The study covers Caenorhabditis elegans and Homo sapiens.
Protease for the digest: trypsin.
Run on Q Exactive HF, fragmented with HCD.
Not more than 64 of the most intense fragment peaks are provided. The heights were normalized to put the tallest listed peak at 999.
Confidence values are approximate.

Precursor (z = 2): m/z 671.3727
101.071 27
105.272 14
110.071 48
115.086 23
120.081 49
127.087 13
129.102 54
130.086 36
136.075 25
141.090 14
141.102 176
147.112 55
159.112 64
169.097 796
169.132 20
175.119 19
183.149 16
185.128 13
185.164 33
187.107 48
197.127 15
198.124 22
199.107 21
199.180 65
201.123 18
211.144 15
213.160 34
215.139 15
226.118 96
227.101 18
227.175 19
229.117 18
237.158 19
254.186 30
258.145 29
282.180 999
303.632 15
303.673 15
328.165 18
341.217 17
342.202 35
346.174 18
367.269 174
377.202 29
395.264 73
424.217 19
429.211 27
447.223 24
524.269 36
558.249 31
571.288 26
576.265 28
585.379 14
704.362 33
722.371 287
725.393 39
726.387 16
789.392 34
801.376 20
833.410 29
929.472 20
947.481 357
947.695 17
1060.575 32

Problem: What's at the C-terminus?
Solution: Lysine (K)

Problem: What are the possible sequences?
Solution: PALIPQPTFTEK
Confidence: 99%
Competing matches: nothing close

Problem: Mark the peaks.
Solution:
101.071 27 immonium Q
105.272 14 unknown
110.071 48 unknown
115.086 23 unknown
120.081 49 immonium F
127.087 13 unknown
129.102 54 y1-H2O
130.086 36 y1-NH3
136.075 25 unknown
141.090 14 unknown
141.102 176 a2
147.112 55 y1
159.112 64 unknown
169.097 796 b2
169.132 20 unknown
175.119 19 unknown
183.149 16 int IP-CO
185.128 13 int AL
185.164 33 unknown
187.107 48 unknown
197.127 15 unknown
198.124 22 int PQ-CO
199.107 21 int PT
199.180 65 int LI-CO
201.123 18 unknown
211.144 15 int IP
213.160 34 unknown
215.139 15 unknown
226.118 96 int PQ
227.101 18 unknown
227.175 19 int LI
229.117 18 unknown
237.158 19 unknown
254.186 30 a3
258.145 29 y2-H2O
282.180 999 b3
303.632 15 unknown
303.673 15 unknown
328.165 18 int PTF-H2O
341.217 17 unknown
342.202 35 unknown
346.174 18 int PTF
367.269 174 a4
377.202 29 y3
395.264 73 b4
424.217 19 int PQPT
429.211 27 unknown
447.223 24 int PTFT
524.269 36 y4
558.249 31 unknown
571.288 26 int PQPTF
576.265 28 int PTFTE
585.379 14 unknown
704.362 33 y6-H2O
722.371 287 y6
725.393 39 unknown
726.387 16 unknown
789.392 34 unknown
801.376 20 unknown
833.410 29 unknown
929.472 20 y8-H2O
947.481 357 y8
947.695 17 unknown
1060.575 32 unknown

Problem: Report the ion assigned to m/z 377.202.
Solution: m/z 377.202 is identified as y3, representing the last 3 residues (TEK), charge 1+.